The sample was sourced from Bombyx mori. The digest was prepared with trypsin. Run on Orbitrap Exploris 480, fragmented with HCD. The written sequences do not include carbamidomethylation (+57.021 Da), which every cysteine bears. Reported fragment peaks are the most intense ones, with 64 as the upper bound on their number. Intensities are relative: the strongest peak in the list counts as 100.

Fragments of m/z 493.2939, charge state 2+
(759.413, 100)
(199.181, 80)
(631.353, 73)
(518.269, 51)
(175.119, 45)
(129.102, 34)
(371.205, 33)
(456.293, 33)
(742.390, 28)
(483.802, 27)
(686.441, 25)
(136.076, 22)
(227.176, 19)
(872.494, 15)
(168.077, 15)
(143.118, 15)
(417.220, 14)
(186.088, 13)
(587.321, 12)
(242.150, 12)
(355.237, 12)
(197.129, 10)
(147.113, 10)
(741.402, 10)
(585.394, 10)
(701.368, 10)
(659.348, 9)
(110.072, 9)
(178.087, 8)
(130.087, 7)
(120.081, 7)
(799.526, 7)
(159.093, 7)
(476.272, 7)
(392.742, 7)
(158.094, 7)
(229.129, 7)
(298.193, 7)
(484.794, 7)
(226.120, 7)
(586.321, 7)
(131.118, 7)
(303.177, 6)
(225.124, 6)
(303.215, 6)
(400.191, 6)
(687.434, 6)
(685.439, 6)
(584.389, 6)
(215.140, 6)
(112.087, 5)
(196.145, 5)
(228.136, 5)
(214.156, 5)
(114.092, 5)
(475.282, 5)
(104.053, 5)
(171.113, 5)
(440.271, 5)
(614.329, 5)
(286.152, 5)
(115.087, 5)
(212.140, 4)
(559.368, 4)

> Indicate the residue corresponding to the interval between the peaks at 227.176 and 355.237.
Here the gap is 128.061, a match for glutamine (Q) with its residue mass of 128.059.

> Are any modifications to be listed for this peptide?
No.

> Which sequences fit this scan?
1. LLQLTNQR - high, 99%

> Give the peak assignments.
759.41: y6, 199.18: a2, 631.35: y5, 518.27: y4, 175.12: y1, 371.21: y6-H2O(2+), 742.39: y6-NH3, 227.18: b2, 872.49: y7, 417.22: y3, 242.15: int. LQ, 355.24: b3, 197.13: int. LT-H2O, 741.40: y6-H2O, 158.09: y1-NH3, 303.18: y2, 400.19: y3-NH3, 215.14: int. LT, 112.09: imm(R-NH3), 214.16: int. LQ-CO, 614.33: y5-NH3, 286.15: y2-NH3